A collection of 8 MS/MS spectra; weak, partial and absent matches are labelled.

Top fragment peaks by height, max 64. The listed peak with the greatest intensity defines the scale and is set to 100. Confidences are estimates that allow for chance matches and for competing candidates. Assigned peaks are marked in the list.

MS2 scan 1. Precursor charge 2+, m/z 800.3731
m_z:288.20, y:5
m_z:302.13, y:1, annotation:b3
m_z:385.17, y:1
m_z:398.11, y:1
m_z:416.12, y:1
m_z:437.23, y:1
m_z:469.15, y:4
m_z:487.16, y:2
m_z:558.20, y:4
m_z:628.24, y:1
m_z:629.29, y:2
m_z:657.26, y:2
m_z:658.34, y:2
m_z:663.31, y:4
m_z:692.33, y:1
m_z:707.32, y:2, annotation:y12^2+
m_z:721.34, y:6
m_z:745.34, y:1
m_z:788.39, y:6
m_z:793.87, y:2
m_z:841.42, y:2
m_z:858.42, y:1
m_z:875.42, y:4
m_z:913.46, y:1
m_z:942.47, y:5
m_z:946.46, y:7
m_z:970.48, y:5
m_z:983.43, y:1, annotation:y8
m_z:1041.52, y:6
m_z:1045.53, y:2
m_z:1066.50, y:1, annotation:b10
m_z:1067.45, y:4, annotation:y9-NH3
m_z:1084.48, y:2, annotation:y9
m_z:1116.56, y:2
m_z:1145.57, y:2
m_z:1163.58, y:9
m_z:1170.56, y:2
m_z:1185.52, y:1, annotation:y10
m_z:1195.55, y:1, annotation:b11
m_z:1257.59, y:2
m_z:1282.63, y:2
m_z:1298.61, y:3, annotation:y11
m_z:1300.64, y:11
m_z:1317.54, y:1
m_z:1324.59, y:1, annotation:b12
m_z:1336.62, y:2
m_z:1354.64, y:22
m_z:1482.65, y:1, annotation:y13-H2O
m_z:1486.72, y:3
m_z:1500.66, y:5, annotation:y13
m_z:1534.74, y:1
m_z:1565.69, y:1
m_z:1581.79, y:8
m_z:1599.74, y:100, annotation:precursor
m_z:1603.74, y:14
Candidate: VSDLTTNLAEEEEK with a sodium ion in place of a proton (+21.982 Da); the site is not settled
Estimated confidence: 0.40

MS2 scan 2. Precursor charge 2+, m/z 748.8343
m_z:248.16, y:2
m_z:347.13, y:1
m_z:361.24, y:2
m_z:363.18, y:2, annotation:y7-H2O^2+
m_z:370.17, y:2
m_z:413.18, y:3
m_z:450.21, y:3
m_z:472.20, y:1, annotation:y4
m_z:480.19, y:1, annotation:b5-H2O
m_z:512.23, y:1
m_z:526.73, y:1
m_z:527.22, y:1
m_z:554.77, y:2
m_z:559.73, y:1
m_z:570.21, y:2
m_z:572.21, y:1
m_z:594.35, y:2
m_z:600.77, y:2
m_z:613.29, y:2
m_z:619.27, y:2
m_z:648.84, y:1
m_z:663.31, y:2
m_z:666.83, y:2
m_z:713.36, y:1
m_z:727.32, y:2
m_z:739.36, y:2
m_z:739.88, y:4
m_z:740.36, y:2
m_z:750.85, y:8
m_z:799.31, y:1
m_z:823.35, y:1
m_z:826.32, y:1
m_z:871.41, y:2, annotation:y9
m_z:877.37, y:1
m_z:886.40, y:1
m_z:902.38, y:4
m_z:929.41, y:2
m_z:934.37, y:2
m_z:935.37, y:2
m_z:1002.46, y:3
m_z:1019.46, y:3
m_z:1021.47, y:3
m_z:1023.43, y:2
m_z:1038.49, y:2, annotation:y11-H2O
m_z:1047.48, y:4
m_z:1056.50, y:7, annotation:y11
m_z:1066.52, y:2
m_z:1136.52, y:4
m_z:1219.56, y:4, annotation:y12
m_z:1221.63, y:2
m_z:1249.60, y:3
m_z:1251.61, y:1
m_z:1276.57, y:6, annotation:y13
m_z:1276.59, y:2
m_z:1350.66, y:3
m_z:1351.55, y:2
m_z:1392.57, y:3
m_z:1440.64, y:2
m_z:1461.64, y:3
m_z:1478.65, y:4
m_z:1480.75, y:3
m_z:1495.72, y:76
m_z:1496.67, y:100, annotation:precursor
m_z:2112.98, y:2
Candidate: GYGYGQGAGTLSTDK, carrying a sodium ion in place of a proton (+21.982 Da) at an undetermined site
Estimated confidence: 0.40

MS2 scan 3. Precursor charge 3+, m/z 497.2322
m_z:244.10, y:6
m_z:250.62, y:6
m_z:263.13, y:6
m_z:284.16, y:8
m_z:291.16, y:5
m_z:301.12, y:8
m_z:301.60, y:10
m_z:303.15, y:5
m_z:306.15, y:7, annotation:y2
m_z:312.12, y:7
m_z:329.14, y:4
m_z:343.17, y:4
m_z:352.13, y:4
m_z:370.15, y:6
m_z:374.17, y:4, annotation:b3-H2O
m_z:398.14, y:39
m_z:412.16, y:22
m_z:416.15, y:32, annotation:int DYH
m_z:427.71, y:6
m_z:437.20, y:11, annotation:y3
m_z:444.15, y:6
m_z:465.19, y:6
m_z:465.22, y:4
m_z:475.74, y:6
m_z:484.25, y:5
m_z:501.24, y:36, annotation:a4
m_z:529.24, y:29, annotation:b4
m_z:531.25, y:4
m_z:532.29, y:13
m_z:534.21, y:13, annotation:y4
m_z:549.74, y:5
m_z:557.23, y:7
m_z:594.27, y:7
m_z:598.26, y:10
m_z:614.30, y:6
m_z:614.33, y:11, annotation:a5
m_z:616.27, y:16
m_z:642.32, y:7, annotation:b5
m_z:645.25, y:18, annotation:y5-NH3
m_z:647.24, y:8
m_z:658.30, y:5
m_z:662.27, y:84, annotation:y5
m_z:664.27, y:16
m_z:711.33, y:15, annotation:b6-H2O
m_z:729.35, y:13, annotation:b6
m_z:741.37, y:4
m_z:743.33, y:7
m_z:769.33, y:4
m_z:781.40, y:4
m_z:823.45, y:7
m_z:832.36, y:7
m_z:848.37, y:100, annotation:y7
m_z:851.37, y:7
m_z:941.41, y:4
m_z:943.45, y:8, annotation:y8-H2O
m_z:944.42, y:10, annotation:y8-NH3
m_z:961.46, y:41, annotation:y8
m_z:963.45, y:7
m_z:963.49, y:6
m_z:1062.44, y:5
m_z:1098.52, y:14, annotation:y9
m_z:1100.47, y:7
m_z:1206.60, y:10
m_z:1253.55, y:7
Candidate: LDYHISVQN(-nh3)MMR
Estimated confidence: 0.70

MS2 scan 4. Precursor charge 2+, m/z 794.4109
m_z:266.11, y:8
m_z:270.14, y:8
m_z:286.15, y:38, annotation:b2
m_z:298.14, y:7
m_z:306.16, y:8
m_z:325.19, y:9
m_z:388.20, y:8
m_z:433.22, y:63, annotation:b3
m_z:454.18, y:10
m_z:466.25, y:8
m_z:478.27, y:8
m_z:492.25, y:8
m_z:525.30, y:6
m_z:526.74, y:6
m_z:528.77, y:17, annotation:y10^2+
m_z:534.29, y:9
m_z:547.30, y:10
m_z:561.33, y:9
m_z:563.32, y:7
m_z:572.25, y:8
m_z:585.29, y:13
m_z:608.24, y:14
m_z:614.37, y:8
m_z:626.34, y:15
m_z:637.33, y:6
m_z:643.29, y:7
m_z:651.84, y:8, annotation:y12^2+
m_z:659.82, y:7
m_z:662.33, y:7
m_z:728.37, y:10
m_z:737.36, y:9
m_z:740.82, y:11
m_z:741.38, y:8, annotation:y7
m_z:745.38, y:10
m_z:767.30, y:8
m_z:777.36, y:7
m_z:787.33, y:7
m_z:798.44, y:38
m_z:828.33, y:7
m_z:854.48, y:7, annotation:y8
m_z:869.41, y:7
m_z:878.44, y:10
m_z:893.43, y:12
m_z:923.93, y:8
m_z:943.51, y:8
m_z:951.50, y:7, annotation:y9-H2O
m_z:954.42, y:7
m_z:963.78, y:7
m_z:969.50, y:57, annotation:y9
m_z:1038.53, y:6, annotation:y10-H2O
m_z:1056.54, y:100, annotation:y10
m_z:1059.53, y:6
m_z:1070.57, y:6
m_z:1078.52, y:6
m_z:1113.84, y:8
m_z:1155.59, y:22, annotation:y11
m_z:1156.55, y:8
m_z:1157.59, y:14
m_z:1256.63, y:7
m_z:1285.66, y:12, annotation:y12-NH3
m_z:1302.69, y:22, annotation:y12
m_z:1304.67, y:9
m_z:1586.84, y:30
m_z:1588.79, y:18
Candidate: VWFVSN(deam)IDGTHIAK
Estimated confidence: 0.80

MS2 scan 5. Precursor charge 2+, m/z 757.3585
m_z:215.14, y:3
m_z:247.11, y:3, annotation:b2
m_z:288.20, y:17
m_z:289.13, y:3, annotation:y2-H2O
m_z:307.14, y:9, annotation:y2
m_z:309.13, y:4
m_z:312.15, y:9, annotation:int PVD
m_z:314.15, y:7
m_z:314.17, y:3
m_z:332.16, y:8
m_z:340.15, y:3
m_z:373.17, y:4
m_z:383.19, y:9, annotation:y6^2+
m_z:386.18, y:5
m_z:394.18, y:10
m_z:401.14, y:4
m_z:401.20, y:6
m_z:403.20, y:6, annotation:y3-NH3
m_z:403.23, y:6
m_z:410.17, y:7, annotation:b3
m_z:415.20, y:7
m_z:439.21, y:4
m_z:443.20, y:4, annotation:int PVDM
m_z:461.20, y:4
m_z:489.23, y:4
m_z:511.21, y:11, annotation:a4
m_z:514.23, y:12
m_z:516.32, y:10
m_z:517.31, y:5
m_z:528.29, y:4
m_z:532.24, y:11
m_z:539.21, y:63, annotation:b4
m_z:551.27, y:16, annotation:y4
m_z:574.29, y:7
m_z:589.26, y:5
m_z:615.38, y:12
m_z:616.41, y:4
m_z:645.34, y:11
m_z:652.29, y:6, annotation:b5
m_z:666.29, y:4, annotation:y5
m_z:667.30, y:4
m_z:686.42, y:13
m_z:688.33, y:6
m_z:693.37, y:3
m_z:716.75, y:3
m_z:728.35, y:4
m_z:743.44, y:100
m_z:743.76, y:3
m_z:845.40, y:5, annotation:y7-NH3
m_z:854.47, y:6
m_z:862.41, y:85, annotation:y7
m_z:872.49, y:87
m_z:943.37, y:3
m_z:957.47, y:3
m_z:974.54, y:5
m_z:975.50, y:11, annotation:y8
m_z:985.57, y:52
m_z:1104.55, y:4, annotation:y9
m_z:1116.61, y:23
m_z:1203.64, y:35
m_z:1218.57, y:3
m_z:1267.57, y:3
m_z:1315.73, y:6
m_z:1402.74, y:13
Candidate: (+26)-YGYEIPVDMLC(cam)K
Estimated confidence: 0.90

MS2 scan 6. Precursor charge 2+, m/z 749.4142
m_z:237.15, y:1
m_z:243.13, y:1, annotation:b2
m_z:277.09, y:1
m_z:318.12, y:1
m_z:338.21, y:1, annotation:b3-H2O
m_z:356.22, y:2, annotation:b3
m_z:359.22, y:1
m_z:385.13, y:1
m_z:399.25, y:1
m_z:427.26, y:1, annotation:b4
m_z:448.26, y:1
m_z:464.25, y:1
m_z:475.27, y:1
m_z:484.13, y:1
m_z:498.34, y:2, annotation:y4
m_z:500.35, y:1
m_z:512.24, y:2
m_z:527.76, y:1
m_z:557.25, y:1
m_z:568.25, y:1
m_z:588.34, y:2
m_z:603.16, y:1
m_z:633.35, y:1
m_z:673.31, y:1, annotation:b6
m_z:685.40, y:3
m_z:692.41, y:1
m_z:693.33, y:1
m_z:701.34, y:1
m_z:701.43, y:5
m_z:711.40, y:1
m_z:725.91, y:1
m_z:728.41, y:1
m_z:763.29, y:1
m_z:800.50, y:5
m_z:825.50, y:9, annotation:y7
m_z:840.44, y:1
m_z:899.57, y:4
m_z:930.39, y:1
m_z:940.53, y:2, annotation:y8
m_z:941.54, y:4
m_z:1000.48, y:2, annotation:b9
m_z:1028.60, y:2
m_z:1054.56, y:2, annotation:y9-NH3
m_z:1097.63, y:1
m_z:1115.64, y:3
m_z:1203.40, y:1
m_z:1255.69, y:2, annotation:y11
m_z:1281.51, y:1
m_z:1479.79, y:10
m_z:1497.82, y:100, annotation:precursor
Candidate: EILAMN(deam)GNRPILR
Estimated confidence: 0.75

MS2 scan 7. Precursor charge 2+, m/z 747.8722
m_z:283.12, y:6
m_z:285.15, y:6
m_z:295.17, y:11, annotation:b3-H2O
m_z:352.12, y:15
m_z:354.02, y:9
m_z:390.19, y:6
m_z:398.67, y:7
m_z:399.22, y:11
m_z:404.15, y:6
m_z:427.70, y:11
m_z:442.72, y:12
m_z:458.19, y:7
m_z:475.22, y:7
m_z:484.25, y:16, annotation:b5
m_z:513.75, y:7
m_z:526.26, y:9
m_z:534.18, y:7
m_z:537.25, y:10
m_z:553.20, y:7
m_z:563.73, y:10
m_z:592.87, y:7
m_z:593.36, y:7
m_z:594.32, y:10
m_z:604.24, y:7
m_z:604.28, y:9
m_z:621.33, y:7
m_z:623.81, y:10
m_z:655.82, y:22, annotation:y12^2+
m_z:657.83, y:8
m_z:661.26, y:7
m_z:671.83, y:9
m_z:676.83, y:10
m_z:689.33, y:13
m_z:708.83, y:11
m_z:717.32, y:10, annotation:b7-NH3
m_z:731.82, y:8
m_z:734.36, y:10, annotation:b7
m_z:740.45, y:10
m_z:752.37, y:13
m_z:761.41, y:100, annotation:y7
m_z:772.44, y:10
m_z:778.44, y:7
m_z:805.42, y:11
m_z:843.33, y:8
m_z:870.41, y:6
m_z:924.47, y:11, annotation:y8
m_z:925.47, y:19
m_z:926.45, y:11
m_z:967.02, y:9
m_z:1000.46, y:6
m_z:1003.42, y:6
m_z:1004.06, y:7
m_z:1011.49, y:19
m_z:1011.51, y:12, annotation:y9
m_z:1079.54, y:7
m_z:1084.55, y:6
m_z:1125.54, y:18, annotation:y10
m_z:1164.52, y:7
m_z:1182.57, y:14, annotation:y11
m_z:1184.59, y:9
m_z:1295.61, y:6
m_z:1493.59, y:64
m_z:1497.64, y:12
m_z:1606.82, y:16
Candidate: IAQGNSYPSETTVK
Estimated confidence: 0.90

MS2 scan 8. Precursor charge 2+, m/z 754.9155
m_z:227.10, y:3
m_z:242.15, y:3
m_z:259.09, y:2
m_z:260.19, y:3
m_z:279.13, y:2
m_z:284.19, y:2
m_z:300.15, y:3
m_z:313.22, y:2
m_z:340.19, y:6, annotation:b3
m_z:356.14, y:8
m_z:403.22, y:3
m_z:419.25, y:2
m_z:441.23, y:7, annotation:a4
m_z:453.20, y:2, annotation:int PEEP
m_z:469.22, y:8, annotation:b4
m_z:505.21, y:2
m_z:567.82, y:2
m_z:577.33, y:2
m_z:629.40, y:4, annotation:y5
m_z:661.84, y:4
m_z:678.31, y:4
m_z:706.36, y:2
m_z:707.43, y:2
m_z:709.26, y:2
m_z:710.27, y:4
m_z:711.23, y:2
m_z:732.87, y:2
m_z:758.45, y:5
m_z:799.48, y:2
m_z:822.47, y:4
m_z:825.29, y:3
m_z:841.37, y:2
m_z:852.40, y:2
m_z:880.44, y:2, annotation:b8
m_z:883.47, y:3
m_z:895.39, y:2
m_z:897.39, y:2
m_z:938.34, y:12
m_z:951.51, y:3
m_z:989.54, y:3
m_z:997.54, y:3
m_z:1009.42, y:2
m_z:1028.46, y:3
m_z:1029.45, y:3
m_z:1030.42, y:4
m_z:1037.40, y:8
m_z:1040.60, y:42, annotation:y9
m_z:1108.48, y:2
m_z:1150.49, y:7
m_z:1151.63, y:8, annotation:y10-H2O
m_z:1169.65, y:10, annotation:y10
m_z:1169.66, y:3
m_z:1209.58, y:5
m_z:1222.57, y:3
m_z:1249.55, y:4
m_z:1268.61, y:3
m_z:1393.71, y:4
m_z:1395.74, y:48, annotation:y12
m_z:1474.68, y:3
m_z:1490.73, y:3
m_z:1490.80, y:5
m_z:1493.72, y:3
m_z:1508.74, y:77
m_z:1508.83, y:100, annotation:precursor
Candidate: LPEEPGKELIVER
Estimated confidence: 0.65

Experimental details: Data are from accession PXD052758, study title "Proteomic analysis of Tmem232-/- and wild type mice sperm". Sampled organism(s): Mus musculus. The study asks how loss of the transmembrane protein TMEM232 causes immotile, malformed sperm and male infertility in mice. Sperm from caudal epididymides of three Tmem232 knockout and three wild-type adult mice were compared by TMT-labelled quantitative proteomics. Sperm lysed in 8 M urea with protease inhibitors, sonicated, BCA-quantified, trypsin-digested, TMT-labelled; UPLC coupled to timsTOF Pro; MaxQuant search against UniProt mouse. Proteolysis: trypsin. Source instrument: timsTOF Pro. Note that fragments of known charge are reported as if singly charged.